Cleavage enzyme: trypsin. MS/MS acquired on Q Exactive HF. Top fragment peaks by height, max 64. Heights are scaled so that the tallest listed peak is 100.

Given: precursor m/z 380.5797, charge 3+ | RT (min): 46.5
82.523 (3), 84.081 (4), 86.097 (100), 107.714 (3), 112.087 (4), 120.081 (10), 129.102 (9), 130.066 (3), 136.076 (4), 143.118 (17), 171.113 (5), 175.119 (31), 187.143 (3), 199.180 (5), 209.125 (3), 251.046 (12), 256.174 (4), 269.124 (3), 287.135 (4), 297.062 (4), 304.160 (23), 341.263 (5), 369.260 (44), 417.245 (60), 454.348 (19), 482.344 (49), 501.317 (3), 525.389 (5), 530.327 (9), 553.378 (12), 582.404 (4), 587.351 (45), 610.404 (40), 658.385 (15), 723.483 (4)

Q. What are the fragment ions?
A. 175.119 [y_1], 304.160 [y_2], 417.245 [y_3], 209.125 [y_3^2], 530.327 [y_4], 587.351 [y_5], 658.385 [y_6], 256.174 [b_2], 369.260 [b_3], 482.344 [b_4], 553.378 [b_5], 610.404 [b_6], 723.483 [b_7], 287.135 [y_2-17], 120.081 [b_2-17^2], 341.263 [a_3], 454.348 [a_4], 582.404 [a_6], 143.118 [int GL-28], 171.113 [int GL], 86.097 [immonium L/I], 112.087 [immonium R-17]

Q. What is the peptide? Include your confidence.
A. RVLLAGLLER (prob. 0.99)

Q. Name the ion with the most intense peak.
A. The ion immonium L/I accounts for m/z 86.097: the immonium ion of leucine or isoleucine.

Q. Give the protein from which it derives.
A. AAA family Cell division control ATPase (Partial match) (FRAAL5516, Q0REG1), residues 337 to 346.

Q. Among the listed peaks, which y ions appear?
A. y1, y2, y3, y4, y5 and y6.

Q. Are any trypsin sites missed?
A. It contains 1, located after R1.